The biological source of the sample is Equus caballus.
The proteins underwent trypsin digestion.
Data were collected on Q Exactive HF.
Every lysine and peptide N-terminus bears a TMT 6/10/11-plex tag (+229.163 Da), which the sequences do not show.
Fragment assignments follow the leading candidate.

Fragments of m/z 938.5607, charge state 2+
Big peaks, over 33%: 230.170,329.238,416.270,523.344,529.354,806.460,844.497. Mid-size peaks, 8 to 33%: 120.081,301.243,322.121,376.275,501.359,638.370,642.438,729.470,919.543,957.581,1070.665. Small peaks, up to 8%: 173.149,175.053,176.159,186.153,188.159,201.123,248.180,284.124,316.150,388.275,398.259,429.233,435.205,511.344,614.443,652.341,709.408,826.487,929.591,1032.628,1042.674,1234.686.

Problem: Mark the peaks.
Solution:
mz,ion
376.275,y1 +K
523.344,y2 +F
638.370,y3 +D
709.408,y4 +A
806.460,y5 +P
919.543,y6 +L
1032.628,y7 +L
1234.686,y9 +SD
329.238,b1 +V
416.270,b2 +S
529.354,b3 +L
642.438,b4 +L
729.470,b5 +S
844.497,b6 +D
957.581,b7 +L
1070.665,b8 +L
398.259,b2-H2O
511.344,b3-H2O
826.487,b6-H2O
301.243,a1
388.275,a2
501.359,a3
614.443,a4
929.591,a7
1042.674,a8
201.123,int. SL
284.124,int. PAD
316.150,int. LSD
429.233,int. LLSD
120.081,imm. F
230.170,intact tag

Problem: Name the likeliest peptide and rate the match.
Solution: VSLLSDLLPADFK
ID confidence: confident

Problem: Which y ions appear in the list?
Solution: y1, y2, y3, y4, y5, y6, y7 and y9.

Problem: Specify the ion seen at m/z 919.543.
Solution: m/z 919.543 represents y6, namely the last 6 residues (LPADFK), charge 1+.

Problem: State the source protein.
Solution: Fibrinogen A-alpha chain (O97641), residues 56 to 68 (shared; other genes: 1).

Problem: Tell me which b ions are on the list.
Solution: b1, b2, b3, b4, b5, b6, b7 and b8.